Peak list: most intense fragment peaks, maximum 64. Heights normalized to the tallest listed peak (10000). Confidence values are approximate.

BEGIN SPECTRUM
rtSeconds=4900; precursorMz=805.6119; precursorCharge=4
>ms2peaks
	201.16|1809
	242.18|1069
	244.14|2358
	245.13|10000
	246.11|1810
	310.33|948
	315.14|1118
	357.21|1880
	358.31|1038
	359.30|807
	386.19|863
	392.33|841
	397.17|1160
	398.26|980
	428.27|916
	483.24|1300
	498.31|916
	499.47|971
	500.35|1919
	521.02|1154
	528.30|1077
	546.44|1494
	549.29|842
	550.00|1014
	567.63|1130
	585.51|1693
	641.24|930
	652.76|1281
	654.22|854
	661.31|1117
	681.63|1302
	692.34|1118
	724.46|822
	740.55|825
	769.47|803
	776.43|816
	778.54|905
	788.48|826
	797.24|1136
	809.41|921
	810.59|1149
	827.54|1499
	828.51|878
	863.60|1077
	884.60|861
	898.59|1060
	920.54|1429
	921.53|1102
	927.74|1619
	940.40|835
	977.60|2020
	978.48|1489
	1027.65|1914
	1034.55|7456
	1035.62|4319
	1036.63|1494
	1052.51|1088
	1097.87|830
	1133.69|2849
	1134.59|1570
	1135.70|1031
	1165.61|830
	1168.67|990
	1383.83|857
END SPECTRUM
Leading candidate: SLGQNPTEAELQDMINEVDADGNGTIDFPE (0.90)
Mods: none
Elemental formula: C134H207N35O55S
Calculated mass: 3218.4197 Da
Precursor error: -0.4 ppm
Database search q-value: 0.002
Order not fixed by the main ion series: S1-L2, G3-Q4, P6-E8, L11-D13, M14-N23, G24-D27, P29-E30
Fragment annotation: y2 (245.13), b5 (500.35), b10 (1027.65), b2 (201.16), b8 (827.54), b5-NH3 (483.24), b9 (898.59), b8-H2O (809.41), y7 (778.54), b8 isotope (828.51), b4 (386.19), b13 (1383.83), y3 (392.33)

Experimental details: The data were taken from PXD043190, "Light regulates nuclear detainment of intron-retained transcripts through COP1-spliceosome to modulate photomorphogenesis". Species of origin: Arabidopsis thaliana. Recorded for this sample: genotype: DCS4 overexpression (Flag tag); treatment: immunoprecipitation bait DCS4 (Flag tag). Enzymatic digestion was performed using trypsin. Mass spectrometer Orbitrap Fusion, fragmentation HCD. Low-resolution MS/MS; allow 0.5 m/z on fragment masses.